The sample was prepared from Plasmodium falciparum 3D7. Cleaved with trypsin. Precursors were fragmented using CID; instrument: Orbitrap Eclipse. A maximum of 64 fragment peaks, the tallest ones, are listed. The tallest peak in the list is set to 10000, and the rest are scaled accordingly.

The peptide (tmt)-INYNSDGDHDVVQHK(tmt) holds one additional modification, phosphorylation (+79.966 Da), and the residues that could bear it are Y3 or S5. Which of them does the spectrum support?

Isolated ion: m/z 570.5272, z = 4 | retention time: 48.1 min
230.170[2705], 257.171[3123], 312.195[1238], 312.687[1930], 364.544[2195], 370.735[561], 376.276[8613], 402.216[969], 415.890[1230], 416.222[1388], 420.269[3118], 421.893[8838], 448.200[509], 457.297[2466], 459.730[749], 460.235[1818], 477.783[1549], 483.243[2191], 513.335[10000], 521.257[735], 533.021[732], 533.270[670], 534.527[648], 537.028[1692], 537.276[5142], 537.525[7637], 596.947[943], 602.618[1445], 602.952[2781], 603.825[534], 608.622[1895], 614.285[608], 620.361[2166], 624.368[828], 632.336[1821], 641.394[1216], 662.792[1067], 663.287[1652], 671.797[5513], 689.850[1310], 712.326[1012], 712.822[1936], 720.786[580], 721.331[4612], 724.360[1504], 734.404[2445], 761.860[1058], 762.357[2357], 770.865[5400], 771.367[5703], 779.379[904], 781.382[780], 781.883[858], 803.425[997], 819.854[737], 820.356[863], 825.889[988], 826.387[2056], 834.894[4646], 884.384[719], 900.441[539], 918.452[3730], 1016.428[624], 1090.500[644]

Supporting ion data: b3 at 620.361 and b4 at 734.404. Fit: S5, not Y3. S5 is the modified position, so the peptide reads (tmt)-INYNS(ph)DGDHDVVQHK(tmt).

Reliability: 0.99
Peak labels: intact tag 230.170, y2²⁺ 257.171, y3-NH3²⁺ 312.687, y7³⁺ 364.544, y4²⁺ 370.735, y1 376.276, y5²⁺ 420.269, y9³⁺ 421.893, b2 457.297, y10³⁺ 460.235, y6²⁺ 477.783, y2 513.335, y8²⁺ 603.825, b9-H3PO4²⁺ 614.285, b3 620.361, y3-NH3 624.368, y9²⁺ 632.336, y3 641.394, b10-H3PO4²⁺ 671.797, y10²⁺ 689.850, b10²⁺ 720.786, b11-H3PO4²⁺ 721.331, y11-H3PO4²⁺ 724.360, b4 734.404, b12-H3PO4²⁺ 770.865, b12-H3PO4²⁺ 13C 771.367, y12-H3PO4²⁺ 781.382, y12-H3PO4²⁺ 13C 781.883, b5-H3PO4 803.425, b12²⁺ 819.854, b12²⁺ 13C 820.356, b13-H3PO4²⁺ 834.894, b5-NH3 884.384, b6-H3PO4 918.452, b6 1016.428, b8-H3PO4 1090.500